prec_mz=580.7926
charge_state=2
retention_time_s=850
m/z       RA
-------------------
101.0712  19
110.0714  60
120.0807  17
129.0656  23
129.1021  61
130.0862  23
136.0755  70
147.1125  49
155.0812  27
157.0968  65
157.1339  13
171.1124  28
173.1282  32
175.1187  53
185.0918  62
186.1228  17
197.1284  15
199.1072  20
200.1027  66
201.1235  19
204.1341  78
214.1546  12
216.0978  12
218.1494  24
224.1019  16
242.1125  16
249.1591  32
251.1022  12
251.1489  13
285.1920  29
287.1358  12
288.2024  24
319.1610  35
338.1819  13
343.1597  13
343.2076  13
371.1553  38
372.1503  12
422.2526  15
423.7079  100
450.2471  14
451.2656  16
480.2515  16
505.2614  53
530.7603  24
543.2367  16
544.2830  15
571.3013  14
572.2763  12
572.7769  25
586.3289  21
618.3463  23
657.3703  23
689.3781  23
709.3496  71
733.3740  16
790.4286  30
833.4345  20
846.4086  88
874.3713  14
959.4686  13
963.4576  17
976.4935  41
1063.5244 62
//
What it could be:
1) PSGETAISVDGK	99%
Modified residues: none
Chemical formula: C48H81N13O20
Theoretical neutral mass: 1159.5721 Da
Cleavages seen: 10 of 11
Residues the ladder does not order: S8-V9
Peak assignments: 147.1125 = y1 | 204.1341 = y2 | 319.1610 = y3 | 505.2614 = y5 | 618.3463 = y6 | 689.3781 = y7 | 790.4286 = y8 | 976.4935 = y10 | 1063.5244 = y11 | 185.0918 = b2 | 242.1125 = b3 | 371.1553 = b4 | 543.2367 = b6 | 129.1021 = y1-H2O | 130.0862 = y1-NH3 | 186.1228 = y2-H2O | 959.4686 = y10-NH3 | 224.1019 = b3-H2O | 157.0968 = a2 | 343.1597 = a4 | 572.2763 = precursor-NH3++

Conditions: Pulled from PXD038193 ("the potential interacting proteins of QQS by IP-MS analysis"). Sample origin: Arabidopsis thaliana. Sample conditions: material: anthers; time: flower stage 12-15; genotype: QQS overexpression (35S:QQS-Flag); extract: anti-FLAG immunoprecipitation. Digestion protease: trypsin. Note that the data were acquired on LTQ with HCD fragmentation.